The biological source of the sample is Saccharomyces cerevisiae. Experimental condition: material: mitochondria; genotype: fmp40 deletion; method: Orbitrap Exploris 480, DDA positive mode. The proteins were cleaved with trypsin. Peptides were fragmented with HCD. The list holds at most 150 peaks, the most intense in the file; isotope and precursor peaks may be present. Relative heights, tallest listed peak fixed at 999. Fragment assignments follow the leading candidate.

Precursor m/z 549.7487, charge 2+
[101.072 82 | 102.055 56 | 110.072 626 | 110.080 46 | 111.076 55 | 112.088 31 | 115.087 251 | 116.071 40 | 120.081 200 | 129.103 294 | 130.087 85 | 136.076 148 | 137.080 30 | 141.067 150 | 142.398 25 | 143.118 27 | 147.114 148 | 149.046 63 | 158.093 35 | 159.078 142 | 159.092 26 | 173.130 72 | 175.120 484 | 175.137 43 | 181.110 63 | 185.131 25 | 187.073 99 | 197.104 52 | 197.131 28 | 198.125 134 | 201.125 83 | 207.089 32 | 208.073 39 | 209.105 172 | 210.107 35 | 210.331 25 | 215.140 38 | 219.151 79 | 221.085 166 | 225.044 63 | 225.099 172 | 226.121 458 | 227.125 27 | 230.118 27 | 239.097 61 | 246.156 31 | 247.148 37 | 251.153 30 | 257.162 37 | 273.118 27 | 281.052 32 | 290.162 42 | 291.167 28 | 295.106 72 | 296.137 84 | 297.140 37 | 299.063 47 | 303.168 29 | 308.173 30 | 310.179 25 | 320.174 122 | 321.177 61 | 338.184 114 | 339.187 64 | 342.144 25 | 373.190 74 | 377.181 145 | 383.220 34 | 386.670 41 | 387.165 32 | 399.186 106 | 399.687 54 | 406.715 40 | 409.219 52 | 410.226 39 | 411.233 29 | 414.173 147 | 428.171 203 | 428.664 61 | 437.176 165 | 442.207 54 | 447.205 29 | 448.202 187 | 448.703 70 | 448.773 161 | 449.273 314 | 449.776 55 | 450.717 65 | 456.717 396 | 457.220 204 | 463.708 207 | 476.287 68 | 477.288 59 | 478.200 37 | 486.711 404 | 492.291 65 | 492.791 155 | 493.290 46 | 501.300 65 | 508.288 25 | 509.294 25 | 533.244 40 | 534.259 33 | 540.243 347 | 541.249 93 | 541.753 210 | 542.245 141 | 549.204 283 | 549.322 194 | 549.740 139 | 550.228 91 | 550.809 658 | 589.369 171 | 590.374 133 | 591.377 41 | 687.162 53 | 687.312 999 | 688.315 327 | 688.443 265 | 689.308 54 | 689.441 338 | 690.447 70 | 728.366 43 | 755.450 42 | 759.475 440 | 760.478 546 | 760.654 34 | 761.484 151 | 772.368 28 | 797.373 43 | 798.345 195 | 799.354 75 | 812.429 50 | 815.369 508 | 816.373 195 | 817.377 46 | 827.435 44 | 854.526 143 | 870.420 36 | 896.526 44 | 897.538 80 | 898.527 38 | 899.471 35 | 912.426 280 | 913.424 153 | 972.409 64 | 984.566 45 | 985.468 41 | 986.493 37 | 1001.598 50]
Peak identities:
* 175.120 = y1 +R
* 377.181 = y3 +SD
* 540.243 = y4 +Y
* 687.312 = y5 +F
* 815.369 = y6 +Q
* 912.426 = y7 +P
* 456.717 = y7 2+
* 187.073 = b2 +AD
* 158.093 = y1-NH3
* 273.118 = y2-NH3
* 798.345 = y6-NH3
* 399.186 = y6-H2O 2+
* 448.202 = y7-NH3 2+
* 159.078 = a2
* 373.190 = int(PQF)
* 101.072 = Imm-Q
* 112.088 = Imm-R-NH3
* 120.081 = Imm-F
* 136.076 = Imm-Y
* 137.080 = Imm-Y isotope
* 399.687 = y6-H2O 2+ isotope
* 448.703 = y7-NH3 2+ isotope
* 457.220 = y7 2+ isotope
* 541.249 = y4 isotope
* 688.315 = y5 isotope
* 799.354 = y6-NH3 isotope
* 816.373 = y6 isotope
* 817.377 = y6 2nd isotope
* 913.424 = y7 isotope
Rank 1: ADPQFYSDR (confident)
PTMs: none; Formula: C48H67N13O17; Monoisotopic mass: 1097.4778 Da; Bond coverage: 6 of 8; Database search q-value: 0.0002; Protein: ATPase synthesis protein 25, mitochondrial (ATP25, Q03153); Location: 388-396; Protein's organism: Saccharomyces cerevisiae